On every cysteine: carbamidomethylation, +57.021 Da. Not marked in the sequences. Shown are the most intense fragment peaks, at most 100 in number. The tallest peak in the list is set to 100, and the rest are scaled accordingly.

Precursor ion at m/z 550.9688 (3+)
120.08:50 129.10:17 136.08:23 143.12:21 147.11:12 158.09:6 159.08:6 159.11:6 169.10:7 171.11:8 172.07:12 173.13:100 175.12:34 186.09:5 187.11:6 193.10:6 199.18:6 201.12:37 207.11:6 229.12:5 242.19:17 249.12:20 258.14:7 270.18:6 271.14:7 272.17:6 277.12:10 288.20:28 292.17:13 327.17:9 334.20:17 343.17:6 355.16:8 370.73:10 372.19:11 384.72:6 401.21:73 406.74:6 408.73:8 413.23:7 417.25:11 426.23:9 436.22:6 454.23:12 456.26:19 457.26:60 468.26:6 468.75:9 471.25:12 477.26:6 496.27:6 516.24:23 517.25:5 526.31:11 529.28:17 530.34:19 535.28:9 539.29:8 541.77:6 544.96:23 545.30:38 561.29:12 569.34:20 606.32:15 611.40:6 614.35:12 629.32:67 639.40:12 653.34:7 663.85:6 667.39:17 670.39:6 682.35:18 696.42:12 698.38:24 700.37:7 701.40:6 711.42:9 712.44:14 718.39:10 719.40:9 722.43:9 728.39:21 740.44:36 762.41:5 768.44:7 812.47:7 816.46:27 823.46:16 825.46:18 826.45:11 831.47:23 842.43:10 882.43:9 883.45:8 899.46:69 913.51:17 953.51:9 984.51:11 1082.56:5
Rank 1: RGELIEQGTHLELR [high]
Theoretical neutral mass: 1649.8849 Da; Mass error: -0.2 ppm; Matched intensity: 26%; Backbone bonds with an ion: 12 of 13; Order not shown by the fragments: R1-G2
Interpreted peaks: y1-NH3 at 158.09 | y1 at 175.12 | y2 at 288.20 | y5²⁺ at 334.20 | b3 at 343.17 | y6²⁺ at 384.72 | y7²⁺ at 413.23 | y3 at 417.25 | b4 at 456.26 | y8-H2O²⁺ at 468.26 | y8-NH3²⁺ at 468.75 | y8²⁺ at 477.26 | y4 at 530.34 | parent-H2O³⁺ at 544.96 | parent-NH3³⁺ at 545.30 | b10²⁺ at 561.29 | b5 at 569.34 | y5 at 667.39 | a6 at 670.39 | b12²⁺ at 682.35 | b6 at 698.38 | y12²⁺ at 719.40 | y6 at 768.44 | y7 at 825.46 | b7 at 826.45 | b8 at 883.45 | y8 at 953.51 | b9 at 984.51 | y9 at 1082.56
Probably mixed in: SLGNVLDPER, charge 2, m/z 550.29; its peaks: b2 at 201.12 | b3 at 258.14 | b4 at 372.19 | y3 at 401.21 | b5 at 471.25 | y4 at 516.24 | y5 at 629.32 | y6 at 728.39 | y8 at 899.46

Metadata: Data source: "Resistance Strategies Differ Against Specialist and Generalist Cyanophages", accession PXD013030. Sample conditions: organism: Synechococcus; treatment: uninfected. The enzyme used for digestion was trypsin. Fragmentation: HCD; instrument: Q Exactive.